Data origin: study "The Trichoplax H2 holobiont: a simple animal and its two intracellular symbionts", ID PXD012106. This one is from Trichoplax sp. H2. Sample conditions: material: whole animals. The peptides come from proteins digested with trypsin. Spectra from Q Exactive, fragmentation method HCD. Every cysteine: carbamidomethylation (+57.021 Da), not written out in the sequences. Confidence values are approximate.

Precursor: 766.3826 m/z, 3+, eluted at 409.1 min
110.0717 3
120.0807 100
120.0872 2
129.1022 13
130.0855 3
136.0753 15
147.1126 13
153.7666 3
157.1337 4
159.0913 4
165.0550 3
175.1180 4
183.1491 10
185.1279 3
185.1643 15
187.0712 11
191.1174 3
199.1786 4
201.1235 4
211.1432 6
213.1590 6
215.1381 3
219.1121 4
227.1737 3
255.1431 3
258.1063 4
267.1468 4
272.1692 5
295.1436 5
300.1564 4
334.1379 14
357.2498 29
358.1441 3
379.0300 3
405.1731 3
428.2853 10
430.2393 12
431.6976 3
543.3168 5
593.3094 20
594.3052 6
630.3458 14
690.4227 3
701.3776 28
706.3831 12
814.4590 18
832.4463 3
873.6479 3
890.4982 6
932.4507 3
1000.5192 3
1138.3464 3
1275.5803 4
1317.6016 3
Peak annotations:
y1: 147.11
y3: 357.25
y4: 428.29
y5: 543.32
y6: 630.35
y7: 701.38
y8: 814.46
y10: 1000.52
b2: 201.12
b9: 932.45
y1-H2O: 129.10
y1-NH3: 130.09
internal AI-CO: 157.13
internal PL-CO: 183.15
internal AI: 185.13
internal LV-CO: 185.16
internal AD: 187.07
internal AF-CO: 191.12
internal PL: 211.14
internal LV: 213.16
internal AF: 219.11
internal ADA: 258.11
internal FF-CO: 267.15
internal FF: 295.14
internal DAI: 300.16
internal FAD: 334.14
F immonium: 120.08
Shortlist:
#1 LSSNSCLVAFFADAIASDAPLK | fairly high
Theoretical neutral mass: 2296.1409 Da; Precursor error: -6.5 ppm; Intensity explained: 71%; Bond coverage: 10 of 21; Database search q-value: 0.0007; Source protein: Protein XRP2 (TRIADDRAFT_18240, B3RKH3); Location: 226-247; Neutral mass: 2296.126 Da; Order not fixed by the main ion series: L1-S2, S3-A9, F10-A12, D13-A14, P20-L21